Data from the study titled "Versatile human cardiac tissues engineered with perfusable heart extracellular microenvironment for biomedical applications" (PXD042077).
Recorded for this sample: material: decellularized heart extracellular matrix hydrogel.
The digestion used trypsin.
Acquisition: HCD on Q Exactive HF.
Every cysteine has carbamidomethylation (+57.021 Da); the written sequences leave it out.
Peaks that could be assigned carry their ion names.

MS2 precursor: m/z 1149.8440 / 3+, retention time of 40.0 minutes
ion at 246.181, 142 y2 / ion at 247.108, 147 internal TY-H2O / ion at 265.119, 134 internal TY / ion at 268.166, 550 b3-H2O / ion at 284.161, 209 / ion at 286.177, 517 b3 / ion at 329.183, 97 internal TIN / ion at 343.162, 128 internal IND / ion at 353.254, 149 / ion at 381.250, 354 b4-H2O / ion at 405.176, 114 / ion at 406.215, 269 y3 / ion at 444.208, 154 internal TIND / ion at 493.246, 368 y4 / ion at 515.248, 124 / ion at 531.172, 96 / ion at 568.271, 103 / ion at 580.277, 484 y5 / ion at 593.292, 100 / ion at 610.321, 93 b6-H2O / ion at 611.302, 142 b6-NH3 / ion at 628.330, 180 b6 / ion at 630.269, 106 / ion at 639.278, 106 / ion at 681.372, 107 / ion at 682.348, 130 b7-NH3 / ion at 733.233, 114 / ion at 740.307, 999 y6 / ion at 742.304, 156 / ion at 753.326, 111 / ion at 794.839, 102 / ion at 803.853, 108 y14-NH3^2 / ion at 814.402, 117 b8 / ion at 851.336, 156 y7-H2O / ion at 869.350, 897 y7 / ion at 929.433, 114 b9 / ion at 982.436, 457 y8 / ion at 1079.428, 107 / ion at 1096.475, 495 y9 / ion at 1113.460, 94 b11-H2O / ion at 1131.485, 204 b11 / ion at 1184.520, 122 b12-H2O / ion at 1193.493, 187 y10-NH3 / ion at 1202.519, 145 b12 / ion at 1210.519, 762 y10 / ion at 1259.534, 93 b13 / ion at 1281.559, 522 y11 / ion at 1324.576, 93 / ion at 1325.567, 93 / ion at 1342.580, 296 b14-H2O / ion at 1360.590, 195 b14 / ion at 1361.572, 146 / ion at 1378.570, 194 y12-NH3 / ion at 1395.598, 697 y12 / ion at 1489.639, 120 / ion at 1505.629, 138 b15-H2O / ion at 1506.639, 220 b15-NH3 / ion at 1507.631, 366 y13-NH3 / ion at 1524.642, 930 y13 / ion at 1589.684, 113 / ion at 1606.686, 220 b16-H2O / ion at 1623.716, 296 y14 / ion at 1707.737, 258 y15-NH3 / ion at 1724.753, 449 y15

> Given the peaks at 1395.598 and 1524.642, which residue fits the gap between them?
Spacing 129.044 -> glutamate (E), residue mass 129.043.

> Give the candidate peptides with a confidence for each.
ALTINDADDSDAGTYTVTVENANNLECSSCVK
Match confidence: high, 99%

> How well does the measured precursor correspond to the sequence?
The theoretical m/z is 1149.8436, which gives an error of +0.3 ppm.

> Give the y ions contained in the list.
y2, y3, y4, y5, y6, y7, y8, y9, y10, y11, y12, y13, y14 and y15.